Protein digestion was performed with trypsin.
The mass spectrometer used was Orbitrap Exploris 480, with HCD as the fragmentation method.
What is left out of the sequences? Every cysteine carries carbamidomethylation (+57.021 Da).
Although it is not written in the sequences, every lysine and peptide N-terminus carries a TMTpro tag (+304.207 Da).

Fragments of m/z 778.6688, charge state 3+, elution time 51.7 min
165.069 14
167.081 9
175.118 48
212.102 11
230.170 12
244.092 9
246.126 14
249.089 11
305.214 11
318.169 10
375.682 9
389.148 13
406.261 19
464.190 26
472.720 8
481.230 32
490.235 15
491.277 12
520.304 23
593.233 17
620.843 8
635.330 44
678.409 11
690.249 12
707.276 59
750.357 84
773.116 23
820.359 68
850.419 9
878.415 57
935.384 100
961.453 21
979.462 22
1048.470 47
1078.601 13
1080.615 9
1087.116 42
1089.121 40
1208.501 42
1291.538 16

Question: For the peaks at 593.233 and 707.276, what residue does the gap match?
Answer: The gap is 114.043, which matches asparagine (N), residue mass 114.043.

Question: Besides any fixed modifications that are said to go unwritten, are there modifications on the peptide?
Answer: Yes: oxidation on M7.

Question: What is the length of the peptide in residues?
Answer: 16 residues long.

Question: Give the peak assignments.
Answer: y1 at 175.118; y3 at 464.190; y4 at 593.233; y5 at 707.276; y6 at 820.359; y7 at 935.384; y8 at 1048.470; y9 at 1208.501; b1 at 406.261; b2 at 520.304; b3 at 635.330; b4 at 750.357; b5 at 878.415; b6 at 979.462; y5-NH3 at 690.249; y10-CH4SO at 1291.538; b6-H2O at 961.453; a5 at 850.419; internal DQ at 244.092; internal TM(+15.99) at 249.089; internal CLD at 389.148; intact tag at 305.214

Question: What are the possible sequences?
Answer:
  TNDDQTM(+15.99)CLDINECER - 0.99

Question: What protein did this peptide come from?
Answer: Fibrillin-1 (FBN1, P35555), residues 1882 to 1897.

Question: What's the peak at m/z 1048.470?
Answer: Identity of m/z 1048.470: y8 - the last 8 residues (LDINECER), charge 1+.